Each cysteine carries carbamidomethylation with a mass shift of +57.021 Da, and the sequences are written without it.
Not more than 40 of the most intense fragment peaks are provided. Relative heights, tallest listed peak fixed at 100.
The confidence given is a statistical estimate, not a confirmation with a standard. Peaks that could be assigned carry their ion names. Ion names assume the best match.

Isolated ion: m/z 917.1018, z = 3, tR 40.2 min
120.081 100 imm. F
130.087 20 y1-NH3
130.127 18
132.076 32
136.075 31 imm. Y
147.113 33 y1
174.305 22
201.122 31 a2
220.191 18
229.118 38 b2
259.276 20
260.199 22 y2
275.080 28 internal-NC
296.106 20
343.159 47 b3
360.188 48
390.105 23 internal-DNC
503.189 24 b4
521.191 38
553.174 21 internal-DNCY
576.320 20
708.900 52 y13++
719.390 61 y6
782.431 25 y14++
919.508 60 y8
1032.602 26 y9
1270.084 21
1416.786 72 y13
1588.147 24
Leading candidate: IDNCYDEEFFPSSILSISKDEIK
Match confidence: fairly high
Share of listed intensity explained: 72%
Bonds covered: 10 of 22
Species: Anncaliia algerae
Order not shown by the fragments: I1-D2, Y5-F9, P11-I14, S16-I17, S18-E21

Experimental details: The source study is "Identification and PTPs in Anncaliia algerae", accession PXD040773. Species of origin: Anncaliia algerae. Sample conditions: material: purified polar tubes from germinated spores; extract: sequential extract: 2.5% SDS, then 2.5% SDS with 100 mM DTT. Proteolysis was carried out with trypsin. Peptides were fragmented with HCD and the spectra were recorded on Q Exactive HF.